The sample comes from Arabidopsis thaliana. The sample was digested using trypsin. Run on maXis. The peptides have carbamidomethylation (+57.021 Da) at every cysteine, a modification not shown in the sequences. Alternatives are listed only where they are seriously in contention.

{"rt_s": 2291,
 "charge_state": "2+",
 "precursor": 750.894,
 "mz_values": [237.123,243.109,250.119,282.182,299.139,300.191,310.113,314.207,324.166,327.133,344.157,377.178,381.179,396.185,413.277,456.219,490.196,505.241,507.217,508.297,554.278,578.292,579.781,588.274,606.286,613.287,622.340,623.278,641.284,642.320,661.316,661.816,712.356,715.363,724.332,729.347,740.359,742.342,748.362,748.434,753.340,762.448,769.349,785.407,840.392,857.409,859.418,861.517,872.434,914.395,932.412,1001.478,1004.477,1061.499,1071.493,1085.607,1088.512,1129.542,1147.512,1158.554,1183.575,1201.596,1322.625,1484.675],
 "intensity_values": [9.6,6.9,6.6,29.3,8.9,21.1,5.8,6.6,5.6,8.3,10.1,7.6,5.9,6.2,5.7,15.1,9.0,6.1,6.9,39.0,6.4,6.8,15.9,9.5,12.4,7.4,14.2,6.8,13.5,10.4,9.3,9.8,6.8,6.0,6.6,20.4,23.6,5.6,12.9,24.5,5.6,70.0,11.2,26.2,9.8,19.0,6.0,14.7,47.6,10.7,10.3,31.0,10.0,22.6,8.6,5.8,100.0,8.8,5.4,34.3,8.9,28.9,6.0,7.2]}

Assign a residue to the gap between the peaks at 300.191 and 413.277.
Measured gap 113.086 versus residue mass 113.084: a match to leucine or isoleucine (L/I).

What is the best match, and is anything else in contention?
VSLLSESYNPHVR
Estimated confidence: 99%

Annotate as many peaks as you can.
{"508.297": "y4", "622.340": "y5", "785.407": "y6", "872.434": "y7", "1001.478": "y8", "1088.512": "y9", "1201.596": "y10", "300.191": "b3", "413.277": "b4", "1071.493": "y9-17", "1183.575": "y10-18", "282.182": "b3-18", "314.207": "SLL internal"}